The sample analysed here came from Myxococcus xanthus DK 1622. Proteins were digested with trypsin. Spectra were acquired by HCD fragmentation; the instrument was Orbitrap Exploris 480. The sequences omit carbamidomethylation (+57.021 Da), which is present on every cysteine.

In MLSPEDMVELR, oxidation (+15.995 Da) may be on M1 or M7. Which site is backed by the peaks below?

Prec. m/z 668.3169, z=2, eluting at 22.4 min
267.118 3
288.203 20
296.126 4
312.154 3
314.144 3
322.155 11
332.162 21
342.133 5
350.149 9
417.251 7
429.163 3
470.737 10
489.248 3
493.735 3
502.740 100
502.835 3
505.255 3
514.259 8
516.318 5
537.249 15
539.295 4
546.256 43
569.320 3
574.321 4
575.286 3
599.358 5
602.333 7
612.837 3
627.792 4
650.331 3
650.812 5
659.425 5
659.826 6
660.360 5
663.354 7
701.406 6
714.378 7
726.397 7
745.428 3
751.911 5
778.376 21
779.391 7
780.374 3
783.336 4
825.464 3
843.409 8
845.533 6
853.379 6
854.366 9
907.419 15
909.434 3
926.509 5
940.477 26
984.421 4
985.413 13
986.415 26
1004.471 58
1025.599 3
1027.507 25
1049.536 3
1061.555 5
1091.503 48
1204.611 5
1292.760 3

With the modification on M7 there is a fit to y8 2+ at 502.740, y8 at 1004.471 and y9 at 1091.503; with it on M1 there is not. The answer is M7, corresponding to MLSPEDM(+15.99)VELR.

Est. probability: 0.99
Peaks accounted for:
- 288.203: y2
- 516.318: y4
- 663.354: y5
- 778.376: y6
- 907.419: y7
- 1004.471: y8
- 502.740: y8 2+
- 1091.503: y9
- 546.256: y9 2+
- 332.162: b3
- 714.378: y6-CH4SO
- 940.477: y8-CH4SO
- 470.737: y8-CH4SO 2+
- 493.735: y8-H2O 2+
- 1027.507: y9-CH4SO
- 514.259: y9-CH4SO 2+
- 537.249: y9-H2O 2+
- 429.163: SPED internal